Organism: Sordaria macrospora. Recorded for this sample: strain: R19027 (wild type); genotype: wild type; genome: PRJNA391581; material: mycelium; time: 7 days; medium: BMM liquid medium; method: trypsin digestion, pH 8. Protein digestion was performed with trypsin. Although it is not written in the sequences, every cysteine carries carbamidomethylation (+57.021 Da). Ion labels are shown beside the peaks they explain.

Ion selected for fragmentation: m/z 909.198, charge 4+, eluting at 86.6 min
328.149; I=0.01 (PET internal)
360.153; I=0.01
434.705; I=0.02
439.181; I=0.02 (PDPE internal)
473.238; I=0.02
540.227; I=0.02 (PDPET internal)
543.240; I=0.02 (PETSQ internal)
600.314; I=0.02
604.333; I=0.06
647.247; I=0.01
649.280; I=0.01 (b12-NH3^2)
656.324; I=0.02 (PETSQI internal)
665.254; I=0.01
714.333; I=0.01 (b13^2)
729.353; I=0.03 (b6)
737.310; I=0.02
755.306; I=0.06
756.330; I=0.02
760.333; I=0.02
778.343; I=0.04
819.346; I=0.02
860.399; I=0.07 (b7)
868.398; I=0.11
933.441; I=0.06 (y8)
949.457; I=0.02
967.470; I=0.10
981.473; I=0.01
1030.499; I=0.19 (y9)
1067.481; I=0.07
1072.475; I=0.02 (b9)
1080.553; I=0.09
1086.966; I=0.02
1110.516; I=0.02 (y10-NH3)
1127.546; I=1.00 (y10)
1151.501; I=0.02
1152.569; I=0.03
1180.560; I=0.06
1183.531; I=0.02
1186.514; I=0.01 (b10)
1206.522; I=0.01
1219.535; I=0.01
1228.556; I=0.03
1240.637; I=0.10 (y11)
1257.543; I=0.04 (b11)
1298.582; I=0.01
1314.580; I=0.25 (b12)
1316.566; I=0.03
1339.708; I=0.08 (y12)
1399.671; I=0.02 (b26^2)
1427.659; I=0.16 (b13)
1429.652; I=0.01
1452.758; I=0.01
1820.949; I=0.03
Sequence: LYSLHDMPDNAGIPDPETSQIVLPPPMNLSSER 0.90
Molecular formula: C158H249N41O53S2
Calculated mass: 3632.7491 Da
Matched intensity: 69%
Bond coverage: 13 of 32
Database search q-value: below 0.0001
Precursor neutral mass: 3632.763 Da